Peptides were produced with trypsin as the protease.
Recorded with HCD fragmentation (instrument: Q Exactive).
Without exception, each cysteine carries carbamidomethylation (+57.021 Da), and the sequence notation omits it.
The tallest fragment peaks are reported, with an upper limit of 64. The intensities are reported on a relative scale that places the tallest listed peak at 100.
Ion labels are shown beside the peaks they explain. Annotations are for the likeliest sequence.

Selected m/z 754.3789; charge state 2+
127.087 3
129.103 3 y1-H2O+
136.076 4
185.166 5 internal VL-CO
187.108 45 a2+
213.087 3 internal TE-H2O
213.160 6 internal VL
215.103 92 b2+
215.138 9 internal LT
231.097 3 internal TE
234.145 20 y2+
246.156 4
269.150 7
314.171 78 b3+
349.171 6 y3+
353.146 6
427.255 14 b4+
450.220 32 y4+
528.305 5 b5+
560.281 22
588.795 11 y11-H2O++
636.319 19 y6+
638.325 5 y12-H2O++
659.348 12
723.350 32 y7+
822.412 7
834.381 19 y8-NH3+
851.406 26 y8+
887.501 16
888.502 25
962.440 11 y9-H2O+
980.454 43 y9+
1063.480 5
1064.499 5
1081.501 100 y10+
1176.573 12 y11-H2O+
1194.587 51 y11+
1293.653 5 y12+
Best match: DVVLTEQSSVTDSK [99%]
Modifications: none
Molecular formula: C62H106N16O27
Mass error: +1.3 ppm
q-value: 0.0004
Observed mass: 1506.743 Da
Order taken from the database: D1-V2, S9-V10, S13-K14